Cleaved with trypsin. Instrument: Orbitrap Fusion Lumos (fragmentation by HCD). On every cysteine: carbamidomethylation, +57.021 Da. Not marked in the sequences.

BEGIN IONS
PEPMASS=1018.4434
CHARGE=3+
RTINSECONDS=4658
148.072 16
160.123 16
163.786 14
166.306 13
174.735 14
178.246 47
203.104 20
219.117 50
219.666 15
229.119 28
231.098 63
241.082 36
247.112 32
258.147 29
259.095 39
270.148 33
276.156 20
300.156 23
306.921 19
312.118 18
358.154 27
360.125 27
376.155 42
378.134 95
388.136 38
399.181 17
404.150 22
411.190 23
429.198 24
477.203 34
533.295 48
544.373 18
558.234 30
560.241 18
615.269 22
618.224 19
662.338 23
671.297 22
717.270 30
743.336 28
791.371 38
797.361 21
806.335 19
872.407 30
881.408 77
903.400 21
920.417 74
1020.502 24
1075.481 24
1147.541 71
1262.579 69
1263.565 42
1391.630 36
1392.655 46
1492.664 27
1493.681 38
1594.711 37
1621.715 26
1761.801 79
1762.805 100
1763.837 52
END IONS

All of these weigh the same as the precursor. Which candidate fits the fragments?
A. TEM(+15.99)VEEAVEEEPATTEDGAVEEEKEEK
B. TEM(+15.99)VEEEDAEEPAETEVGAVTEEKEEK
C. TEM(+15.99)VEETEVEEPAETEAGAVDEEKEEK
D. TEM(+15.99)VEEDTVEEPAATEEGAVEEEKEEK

The answer is A, TEM(+15.99)VEEAVEEEPATTEDGAVEEEKEEK. Matching the b and y ions to the spectrum gives 17 for A, 8 for B, 8 for C and 10 for D.

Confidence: 99%
Matched peaks: y3++ = 203.104; int. M(+15.99)V-CO = 219.117; int. VE = 229.119; b2 = 231.098; int. EE-H2O = 241.082; int. M(+15.99)V = 247.112; y2-H2O = 258.147; int. EE = 259.095; int. PAT = 270.148; y2 = 276.156; int. EAV = 300.156; b3-H2O = 360.125; int. EM(+15.99)V = 376.155; b3 = 378.134; int. EEE = 388.136; int. VEEA = 429.198; b4 = 477.203; y4 = 533.295; y5 = 662.338; b6-H2O = 717.270; y6 = 791.371; y14++ = 797.361; b7 = 806.335; y16-H2O++ = 872.407; y16++ = 881.408; y7-NH3 = 903.400; y7 = 920.417; y10 = 1147.541; y11 = 1262.579; y12 = 1391.630; y13 = 1492.664; y16 = 1761.801; y16 M+1 = 1762.805